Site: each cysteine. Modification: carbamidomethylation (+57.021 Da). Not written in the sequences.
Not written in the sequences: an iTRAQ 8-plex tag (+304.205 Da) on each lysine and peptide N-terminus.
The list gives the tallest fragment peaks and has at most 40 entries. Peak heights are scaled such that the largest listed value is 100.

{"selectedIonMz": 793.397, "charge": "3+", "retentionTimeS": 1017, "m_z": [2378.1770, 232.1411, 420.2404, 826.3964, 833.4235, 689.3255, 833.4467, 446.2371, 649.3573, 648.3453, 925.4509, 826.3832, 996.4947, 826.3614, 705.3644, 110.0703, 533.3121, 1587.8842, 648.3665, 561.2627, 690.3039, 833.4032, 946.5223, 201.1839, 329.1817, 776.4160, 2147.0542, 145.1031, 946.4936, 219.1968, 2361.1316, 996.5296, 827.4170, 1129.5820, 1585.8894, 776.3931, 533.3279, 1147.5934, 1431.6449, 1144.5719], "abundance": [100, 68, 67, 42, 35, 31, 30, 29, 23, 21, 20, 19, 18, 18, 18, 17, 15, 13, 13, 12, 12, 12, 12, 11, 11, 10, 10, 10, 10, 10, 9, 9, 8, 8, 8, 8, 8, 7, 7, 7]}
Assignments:
y2 +GR	232.1411
y4 +VD	446.2371
y5 +D	561.2627
y6 +Q	689.3255
y7 +H	826.3832
y8 +V	925.4509
y9 +A	996.4947
y13	1431.6449
b1 +D	420.2404
b2 +I	533.3279
b3 +N(deam)	648.3453
b4 +G	705.3644
b5 +A	776.4160
b6 +G	833.4235
b7 +I	946.5223
b9 +NS	1147.5934
b9-H2O	1129.5820
Imm-H	110.0703
Peptide call: DIN(deam)GAGINSSFAVHQDVDGR as its M+1 isotope (90%)
Chemical formula: C93[13C]7H157N30[15N]O36; Share of listed intensity explained: 51%; Bond coverage: 15 of 19; Observed mass: 2377.169 Da (M+1 peak); Stretches of unproven order: N8-S9, S10-F11, V17-D18, G19-R20

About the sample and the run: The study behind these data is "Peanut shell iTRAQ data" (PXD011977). Taxon: Arachis hypogaea. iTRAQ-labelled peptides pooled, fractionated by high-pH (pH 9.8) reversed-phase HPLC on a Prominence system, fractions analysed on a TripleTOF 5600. Experimental condition: run type: fraction series; material: shell; extract: high-pH reversed-phase peptide fraction; itraq channels: mixed treatment conditions. Cleaved with trypsin. The instrument used was TripleTOF 5600.